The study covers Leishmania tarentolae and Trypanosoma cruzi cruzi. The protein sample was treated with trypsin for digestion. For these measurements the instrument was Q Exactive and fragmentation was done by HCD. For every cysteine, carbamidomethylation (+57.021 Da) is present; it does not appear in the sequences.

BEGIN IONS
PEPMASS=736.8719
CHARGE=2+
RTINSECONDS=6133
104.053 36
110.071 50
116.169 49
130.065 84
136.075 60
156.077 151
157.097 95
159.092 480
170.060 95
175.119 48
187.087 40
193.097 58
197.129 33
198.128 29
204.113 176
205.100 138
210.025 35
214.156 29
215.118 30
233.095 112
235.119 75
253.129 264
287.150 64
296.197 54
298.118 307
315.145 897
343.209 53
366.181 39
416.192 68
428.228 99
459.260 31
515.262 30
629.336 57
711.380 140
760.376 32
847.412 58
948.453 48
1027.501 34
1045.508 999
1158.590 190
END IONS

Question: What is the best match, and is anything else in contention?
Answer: WQIPTSMGTQPAR (confident, 99%)

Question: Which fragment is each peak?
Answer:
y10	1045.508
b2	315.145
imm W	159.092
b2-17	298.118
y11	1158.590
b3	428.228
a2	287.150
y8	847.412
y6	629.336
y3	343.209
y9	948.453
y1	175.119
imm M	104.053
y10-18	1027.501
y7	760.376

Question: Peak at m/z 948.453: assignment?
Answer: m/z 948.453 corresponds to y9, i.e. the last 9 residues (TSMGTQPAR), charge 1+.